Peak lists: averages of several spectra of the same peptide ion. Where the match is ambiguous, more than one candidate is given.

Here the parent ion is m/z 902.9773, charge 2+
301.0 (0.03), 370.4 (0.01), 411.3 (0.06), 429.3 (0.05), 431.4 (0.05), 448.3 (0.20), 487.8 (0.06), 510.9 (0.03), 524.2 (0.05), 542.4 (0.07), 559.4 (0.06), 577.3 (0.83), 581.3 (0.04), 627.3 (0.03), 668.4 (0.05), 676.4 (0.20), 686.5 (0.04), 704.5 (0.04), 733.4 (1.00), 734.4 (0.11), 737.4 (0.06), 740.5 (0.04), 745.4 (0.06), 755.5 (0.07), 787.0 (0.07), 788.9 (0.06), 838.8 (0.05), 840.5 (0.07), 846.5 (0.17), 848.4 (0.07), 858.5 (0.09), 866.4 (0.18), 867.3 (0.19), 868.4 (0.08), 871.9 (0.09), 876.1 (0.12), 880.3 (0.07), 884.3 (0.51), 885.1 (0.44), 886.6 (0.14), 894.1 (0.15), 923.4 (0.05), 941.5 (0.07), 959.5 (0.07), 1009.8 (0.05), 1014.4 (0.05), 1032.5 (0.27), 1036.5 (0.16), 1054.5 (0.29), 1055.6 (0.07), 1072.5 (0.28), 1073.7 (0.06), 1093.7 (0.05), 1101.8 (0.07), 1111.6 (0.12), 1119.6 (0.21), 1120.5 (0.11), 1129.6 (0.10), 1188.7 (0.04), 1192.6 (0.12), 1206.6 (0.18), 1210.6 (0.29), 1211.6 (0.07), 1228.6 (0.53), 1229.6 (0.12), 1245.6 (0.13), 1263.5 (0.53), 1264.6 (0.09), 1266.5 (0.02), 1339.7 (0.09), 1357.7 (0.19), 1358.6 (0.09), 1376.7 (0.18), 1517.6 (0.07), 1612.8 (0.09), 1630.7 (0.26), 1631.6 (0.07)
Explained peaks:
- 448.3: y3
- 577.3: y4
- 676.4: y5
- 733.4: y6
- 846.5: y7
- 1032.5: y9
- 1119.6: y10
- 1206.6: y11
- 1263.5: y12
- 1376.7: y13
- 429.3: b4
- 542.4: b5
- 686.5: b7
- 959.5: b10
- 1072.5: b11
- 1129.6: b12
- 1228.6: b13
- 1357.7: b14
- 559.4: y4-H2O
- 1188.7: y11-H2O
- 1245.6: y12-H2O
- 787.0: y15-H2O++
- 411.3: b4-H2O
- 581.3: b6-H2O
- 668.4: b7-H2O
- 755.5: b8-H2O
- 941.5: b10-H2O
- 1054.5: b11-H2O
- 1111.6: b12-H2O
- 1210.6: b13-H2O
- 1339.7: b14-H2O
- 1612.8: b16-H2O
- 894.1: parent-H2O++
- 734.4: y6 13C
- 1073.7: b11 13C
- 1120.5: y10 13C
- 1211.6: b13-H2O 13C
- 1229.6: b13 13C
- 1264.6: y12 13C
- 1358.6: b14 13C
Best candidate: ITTIIGSSEGLGVEC(cam)LR (almost certain, 99%)
PTMs: carbamidomethylation on C15
Calculated monoisotopic mass: 1803.9400 Da
Intensity explained: 67%
Source protein: Acetyl-CoA carboxylase (cut6, P78820)
Protein's organism: Schizosaccharomyces pombe

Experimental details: The sample is from Schizosaccharomyces pombe. Dissociation method: CID. MS2 resolution: low (0.5 m/z tolerance).